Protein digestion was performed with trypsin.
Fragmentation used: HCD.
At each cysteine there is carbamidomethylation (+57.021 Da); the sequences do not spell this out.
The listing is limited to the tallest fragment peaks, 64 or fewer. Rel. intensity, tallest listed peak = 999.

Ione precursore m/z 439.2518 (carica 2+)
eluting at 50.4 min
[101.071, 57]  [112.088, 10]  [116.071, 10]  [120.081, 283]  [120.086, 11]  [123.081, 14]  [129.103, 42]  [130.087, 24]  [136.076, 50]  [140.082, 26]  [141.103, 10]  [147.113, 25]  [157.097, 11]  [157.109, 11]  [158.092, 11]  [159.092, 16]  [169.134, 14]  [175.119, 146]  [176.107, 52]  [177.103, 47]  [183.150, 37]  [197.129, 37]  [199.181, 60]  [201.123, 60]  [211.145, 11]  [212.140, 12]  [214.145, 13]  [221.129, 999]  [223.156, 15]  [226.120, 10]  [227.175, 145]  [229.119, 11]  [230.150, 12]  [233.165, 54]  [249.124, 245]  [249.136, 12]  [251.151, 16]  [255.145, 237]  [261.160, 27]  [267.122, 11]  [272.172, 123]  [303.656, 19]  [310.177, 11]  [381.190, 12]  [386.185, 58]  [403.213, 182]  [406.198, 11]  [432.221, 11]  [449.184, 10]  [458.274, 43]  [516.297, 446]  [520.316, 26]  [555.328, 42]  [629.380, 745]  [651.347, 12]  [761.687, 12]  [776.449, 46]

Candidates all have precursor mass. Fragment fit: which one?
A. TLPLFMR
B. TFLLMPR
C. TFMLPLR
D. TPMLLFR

B, i.e. TFLLMPR.

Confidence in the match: 0.99
Peaks accounted for: a2 (221.13) | y5 (629.38) | y4 (516.30) | imm F (120.08) | b2 (249.12) | y2-17 (255.15) | y3 (403.21) | y1 (175.12) | internal-LL (227.18) | y2 (272.17) | internal-LL-28 (199.18) | y3-17 (386.19) | internal-FL-28 (233.17) | y6 (776.45) | internal-FL (261.16) | y1-18 (157.11) | y1-17 (158.09) | imm R-17 (112.09)